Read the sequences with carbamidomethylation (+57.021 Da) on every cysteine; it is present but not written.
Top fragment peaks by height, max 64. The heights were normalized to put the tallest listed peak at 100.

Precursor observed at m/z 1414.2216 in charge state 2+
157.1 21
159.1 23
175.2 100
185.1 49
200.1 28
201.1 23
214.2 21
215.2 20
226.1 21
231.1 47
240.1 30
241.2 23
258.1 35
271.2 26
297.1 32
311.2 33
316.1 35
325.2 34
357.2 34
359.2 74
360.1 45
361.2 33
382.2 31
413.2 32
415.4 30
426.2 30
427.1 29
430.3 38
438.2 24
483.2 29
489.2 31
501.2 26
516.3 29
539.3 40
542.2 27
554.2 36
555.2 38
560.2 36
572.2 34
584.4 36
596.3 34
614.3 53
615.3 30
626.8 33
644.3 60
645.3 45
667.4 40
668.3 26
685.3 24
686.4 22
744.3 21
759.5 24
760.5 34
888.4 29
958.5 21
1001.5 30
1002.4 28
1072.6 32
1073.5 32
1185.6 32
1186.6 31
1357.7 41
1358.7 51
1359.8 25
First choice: ALTEQAAPFDEALLGDLALEDQLLDR, probability 0.99
PTMs: none | Molecular formula: C124H199N31O44 | Precursor error: -0.0 ppm | Explained intensity: 29% | Bond coverage: 11 of 25 | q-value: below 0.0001
Assigned peaks:
ion	m/z
y1	175.2
y4	516.3
y5	644.3
y6	759.5
y7	888.4
y8	1001.5
y9	1072.6
y10	1185.6
b2	185.1
b6	614.3
b7	685.3
b6-H2O	596.3
b7-H2O	667.4
a3	258.1
y1-H2O or a2	157.1
y12 or b13	1357.7

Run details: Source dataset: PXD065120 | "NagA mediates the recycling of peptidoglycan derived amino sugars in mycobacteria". Sample species: Mycolicibacterium smegmatis. Conditions of this sample: material: whole cells; medium: Middlebrook 7H9; time: mid-exponential phase (OD600 0.8); genotype: nagA deletion mutant. Proteins were digested with trypsin. Instrument of acquisition: Orbitrap Fusion. Fragment tolerance: 0.5 m/z.